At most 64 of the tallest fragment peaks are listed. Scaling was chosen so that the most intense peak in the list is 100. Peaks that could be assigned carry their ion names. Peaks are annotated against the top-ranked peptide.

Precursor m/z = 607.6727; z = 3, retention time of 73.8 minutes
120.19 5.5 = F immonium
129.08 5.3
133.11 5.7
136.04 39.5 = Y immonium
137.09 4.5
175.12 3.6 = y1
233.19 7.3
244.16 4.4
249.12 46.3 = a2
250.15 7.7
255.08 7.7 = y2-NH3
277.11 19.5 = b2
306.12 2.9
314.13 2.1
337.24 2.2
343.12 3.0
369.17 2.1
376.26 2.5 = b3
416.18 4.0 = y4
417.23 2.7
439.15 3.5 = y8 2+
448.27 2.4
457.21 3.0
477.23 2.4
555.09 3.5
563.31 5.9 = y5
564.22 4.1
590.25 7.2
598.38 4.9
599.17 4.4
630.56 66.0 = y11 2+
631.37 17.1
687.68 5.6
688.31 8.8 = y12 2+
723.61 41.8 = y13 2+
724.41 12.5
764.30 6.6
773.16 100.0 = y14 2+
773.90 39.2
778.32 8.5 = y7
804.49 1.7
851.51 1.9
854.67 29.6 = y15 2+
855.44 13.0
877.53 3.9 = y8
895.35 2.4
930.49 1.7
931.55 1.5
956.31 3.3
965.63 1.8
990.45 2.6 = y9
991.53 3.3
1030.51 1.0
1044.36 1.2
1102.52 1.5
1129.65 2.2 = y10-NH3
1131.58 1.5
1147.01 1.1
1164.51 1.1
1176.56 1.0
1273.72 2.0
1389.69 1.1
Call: LYVADLRLVSQFGSPR
Assignment confidence: very high, 99%
Other possibilities: nothing close
Modified residues: none; Elemental formula: C83H133N23O23; Mass error: +1.0 ppm; Bond coverage: 11 of 15; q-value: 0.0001; Observed mass: 1819.996 Da

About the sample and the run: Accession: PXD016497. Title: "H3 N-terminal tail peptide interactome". The specimen is from Xenopus laevis. Experimental condition: material: egg extract; extract: biotinylated H3.3 N-terminal tail peptide pull-down, streptavidin beads. The proteins underwent trypsin digestion. Instrument used: Orbitrap Fusion. Fragmentation used: HCD. Fragments were measured at unit resolution, so match them within 0.5 m/z.